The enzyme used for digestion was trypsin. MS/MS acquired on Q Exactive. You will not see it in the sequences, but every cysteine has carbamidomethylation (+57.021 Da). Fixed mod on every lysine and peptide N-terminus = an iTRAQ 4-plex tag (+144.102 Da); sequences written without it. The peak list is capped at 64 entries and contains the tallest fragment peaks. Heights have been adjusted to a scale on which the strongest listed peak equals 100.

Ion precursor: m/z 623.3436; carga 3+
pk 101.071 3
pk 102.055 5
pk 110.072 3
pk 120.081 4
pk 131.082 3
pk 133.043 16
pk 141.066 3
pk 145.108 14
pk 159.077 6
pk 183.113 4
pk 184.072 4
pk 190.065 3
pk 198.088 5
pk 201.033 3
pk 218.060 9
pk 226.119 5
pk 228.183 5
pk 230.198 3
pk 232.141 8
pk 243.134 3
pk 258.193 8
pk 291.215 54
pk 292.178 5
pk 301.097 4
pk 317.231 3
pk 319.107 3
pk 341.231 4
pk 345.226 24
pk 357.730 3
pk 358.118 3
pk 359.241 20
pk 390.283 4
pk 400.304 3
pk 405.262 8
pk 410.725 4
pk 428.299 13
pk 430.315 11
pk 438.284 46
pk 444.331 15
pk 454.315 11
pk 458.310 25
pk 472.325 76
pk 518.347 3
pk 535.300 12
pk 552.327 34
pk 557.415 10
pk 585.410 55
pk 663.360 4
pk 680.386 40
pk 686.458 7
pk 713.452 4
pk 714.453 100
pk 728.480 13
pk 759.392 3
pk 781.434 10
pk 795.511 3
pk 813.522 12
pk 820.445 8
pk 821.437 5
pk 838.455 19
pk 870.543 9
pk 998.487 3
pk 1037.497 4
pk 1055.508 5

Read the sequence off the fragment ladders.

The precursor appears at m/z 623.3436 with charge 3+; its neutral mass is 1867.009 Da.

y ladder as read from the C-terminus, with water plus a proton (19.018) as the base:
y1 291.215: +272.197 = K(+144.10)
y2 438.284: +147.069 = F
y3 552.327: +114.043 = N
y ion 680.386: +128.059 = a gap that fits Q, or A + G (order open)
y ion 781.434: +101.048 = T
y ion 838.455: +57.021 = G
y ion 998.487: +160.032 = C(+57.02)
y ion 1055.508: +57.021 = G
Interval from the last y ion to the full peptide (MH+): 812.51 = an unassigned stretch

b series from the N-terminal end, starting value H+ (1.007):
b1 258.193: +257.186 = L/I with the terminal +144.10
b2 359.241: +101.048 = T
b3 472.325: +113.084 = L/I
b4 585.410: +113.085 = L/I
b5 714.453: +129.043 = E
b6 813.522: +99.069 = V
b7 870.543: +57.021 = G

Sequence with mass gaps: LTLLEVGCGT<gap 128.059>NFK. I and L are not distinguished.

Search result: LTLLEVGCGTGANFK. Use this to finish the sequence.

The gap of 128.059 is GA, calculated 128.059.
The peptide's calculated mass is 1867.012 Da.

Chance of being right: 0.99
Fragment matches: Imm-E at 102.055 | Imm-F at 120.081 | GT-CO internal at 131.082 | Imm-C(cam) at 133.043 | GT-H2O internal at 141.066 | tag ion at 145.108 | GT internal at 159.077 | GC-CO internal at 190.065 | GC internal at 218.060 | a1 at 230.198 | LE internal at 243.134 | b1 at 258.193 | y1 at 291.215 | CGT-H2O internal at 301.097 | CGT internal at 319.107 | b2-H2O at 341.231 | b2 at 359.241 | y7-H2O^2 at 410.725 | y2 at 438.284 | a3 at 444.331 | b3-H2O at 454.315 | b3 at 472.325 | y3-NH3 at 535.300 | y3 at 552.327 | a4 at 557.415 | b4 at 585.410 | y5-NH3 at 663.360 | y5 at 680.386 | a5 at 686.458 | b5 at 714.453 | y6 at 781.434 | b6-H2O at 795.511 | b6 at 813.522 | y7-H2O at 820.445 | y7 at 838.455 | b7 at 870.543 | y8 at 998.487 | y9-H2O at 1037.497 | y9 at 1055.508